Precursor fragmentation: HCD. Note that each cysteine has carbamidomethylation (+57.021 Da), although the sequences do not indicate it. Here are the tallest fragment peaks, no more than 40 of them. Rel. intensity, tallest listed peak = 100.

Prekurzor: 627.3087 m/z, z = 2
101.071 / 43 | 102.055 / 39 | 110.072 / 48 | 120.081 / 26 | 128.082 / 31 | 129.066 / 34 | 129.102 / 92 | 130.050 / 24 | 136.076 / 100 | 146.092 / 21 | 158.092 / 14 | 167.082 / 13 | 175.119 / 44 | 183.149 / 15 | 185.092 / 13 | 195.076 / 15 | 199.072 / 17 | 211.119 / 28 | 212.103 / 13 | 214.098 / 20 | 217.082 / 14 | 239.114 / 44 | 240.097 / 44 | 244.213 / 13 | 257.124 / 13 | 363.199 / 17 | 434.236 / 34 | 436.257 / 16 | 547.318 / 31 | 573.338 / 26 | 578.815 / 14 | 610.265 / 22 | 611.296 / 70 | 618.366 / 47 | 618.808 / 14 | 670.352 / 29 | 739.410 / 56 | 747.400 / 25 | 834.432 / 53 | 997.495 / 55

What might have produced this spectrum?
QQYSEALASTR
Estimated confidence: 0.99

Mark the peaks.
175.119 y1 | 363.199 y3 | 434.236 y4 | 547.318 y5 | 747.400 y7 | 834.432 y8 | 997.495 y9 | 257.124 b2 | 158.092 y1-NH3 | 239.114 b2-H2O | 240.097 b2-NH3 | 101.071 a1 | 199.072 SE-H2O internal | 217.082 SE internal | 102.055 imm E | 136.076 imm Y

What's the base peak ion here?
The peak at m/z 136.076 is the ion imm Y, which here means the immonium ion of tyrosine.

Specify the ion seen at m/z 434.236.
m/z 434.236: y4, the last 4 residues (ASTR), charge 1+.

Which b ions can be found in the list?
b2.